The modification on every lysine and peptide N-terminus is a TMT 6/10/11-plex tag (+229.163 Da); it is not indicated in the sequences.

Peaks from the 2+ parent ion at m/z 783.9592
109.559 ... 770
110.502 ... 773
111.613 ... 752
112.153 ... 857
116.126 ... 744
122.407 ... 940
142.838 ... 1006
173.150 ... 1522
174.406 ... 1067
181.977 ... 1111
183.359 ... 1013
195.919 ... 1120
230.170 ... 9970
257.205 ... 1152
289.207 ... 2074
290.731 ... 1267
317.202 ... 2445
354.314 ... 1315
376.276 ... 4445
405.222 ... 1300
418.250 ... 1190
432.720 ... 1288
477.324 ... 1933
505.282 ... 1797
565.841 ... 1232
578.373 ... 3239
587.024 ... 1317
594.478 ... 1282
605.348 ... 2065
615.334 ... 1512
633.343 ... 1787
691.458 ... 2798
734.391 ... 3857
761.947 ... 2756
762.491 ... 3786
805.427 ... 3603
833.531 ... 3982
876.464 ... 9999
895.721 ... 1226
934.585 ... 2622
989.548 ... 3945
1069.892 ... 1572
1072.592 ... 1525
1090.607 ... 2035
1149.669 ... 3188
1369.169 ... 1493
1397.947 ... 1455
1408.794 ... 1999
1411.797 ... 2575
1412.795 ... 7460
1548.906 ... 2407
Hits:
  STSQTAAITTK (confident)
Monoisotopic mass: 1565.9030 Da
Mass error: +0.5 ppm
Matched intensity: 61%
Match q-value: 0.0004
Taxon: Canis lupus
Observed mass: 1565.904 Da
Order not shown by the fragments: none
Labelled peaks: {"876.464": "b7", "230.170": "whole tag", "376.276": "y1", "833.531": "y6", "989.548": "b8", "734.391": "b5", "762.491": "y5", "805.427": "b6", "578.373": "y3", "1149.669": "y9", "691.458": "y4", "934.585": "y7", "317.202": "b1", "289.207": "a1", "605.348": "a4", "477.324": "y2", "505.282": "b3", "633.343": "b4", "1072.592": "b9-18", "615.334": "b4-18", "418.250": "b2"}

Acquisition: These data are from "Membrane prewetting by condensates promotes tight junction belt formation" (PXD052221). The sample material stems from Canis lupus familiaris. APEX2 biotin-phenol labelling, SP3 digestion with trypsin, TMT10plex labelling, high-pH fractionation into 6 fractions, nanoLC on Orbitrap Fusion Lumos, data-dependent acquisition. The sample: strain: MDCK-II. The protease used was trypsin. Note that the instrument was Orbitrap Fusion Lumos.